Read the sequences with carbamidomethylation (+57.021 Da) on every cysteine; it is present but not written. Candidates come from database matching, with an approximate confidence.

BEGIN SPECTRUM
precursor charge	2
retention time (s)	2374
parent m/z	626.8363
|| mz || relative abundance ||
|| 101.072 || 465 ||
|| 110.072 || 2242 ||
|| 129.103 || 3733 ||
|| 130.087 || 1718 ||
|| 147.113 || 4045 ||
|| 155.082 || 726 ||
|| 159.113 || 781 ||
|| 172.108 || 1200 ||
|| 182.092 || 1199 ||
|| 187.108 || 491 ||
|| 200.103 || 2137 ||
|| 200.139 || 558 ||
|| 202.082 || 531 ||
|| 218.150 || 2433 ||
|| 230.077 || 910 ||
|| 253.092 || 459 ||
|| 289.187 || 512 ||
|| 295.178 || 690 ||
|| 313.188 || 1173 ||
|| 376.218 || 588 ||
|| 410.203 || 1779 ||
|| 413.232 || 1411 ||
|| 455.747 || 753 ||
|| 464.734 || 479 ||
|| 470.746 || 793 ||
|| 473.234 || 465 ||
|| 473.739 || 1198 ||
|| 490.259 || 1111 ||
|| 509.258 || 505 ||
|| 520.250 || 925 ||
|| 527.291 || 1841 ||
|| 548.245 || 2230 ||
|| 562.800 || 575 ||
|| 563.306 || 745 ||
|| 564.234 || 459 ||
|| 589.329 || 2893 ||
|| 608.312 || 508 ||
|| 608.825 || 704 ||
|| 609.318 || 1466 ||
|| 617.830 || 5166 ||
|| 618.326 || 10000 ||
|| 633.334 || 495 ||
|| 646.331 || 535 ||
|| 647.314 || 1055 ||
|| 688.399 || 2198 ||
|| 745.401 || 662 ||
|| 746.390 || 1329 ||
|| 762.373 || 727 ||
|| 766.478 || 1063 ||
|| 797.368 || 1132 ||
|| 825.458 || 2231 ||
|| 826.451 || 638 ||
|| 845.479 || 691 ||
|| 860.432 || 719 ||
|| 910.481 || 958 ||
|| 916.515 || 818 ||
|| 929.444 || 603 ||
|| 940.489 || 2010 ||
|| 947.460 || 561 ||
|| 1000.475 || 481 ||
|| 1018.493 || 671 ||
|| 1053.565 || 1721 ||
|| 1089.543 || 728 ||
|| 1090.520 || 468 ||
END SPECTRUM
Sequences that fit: {"QAIDHVVNSAAK": "99%"}
Mods: none; Calculated mass: 1251.6571 Da; Explained intensity: 78%; Cleavages seen: 10 of 11; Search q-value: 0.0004; Neutral mass: 1251.658 Da; Termini: one end was not made by the enzyme
Interpreted peaks: a1 101.072, imm(H) 110.072, y1-H2O 129.103, y1-NH3 130.087, y1 147.113, a2 172.108, b2-H2O 182.092, b2 200.103, y2-H2O 200.139, internal-NS 202.082, y2 218.150, internal-DH 253.092, y3 289.187, b3-H2O 295.178, b3 313.188, y4 376.218, b4-H2O 410.203, y8++ 413.232, y9++ 470.746, y5-NH3 473.234, b9-H2O++ 473.739, y5 490.259, b10-H2O++ 509.258, y10++ 527.291, b5-NH3 548.245, y6 589.329, p-H2O++ 617.830, p-NH3++ 618.326, b6-H2O 646.331, b6-NH3 647.314, y7 688.399, b7-H2O 745.401, b7-NH3 746.390, y8 825.458, b8-NH3 860.432, y9 940.489, b9-NH3 947.460, b10-NH3 1018.493, y10 1053.565

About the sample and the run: Protease: trypsin. Fragmentation = HCD.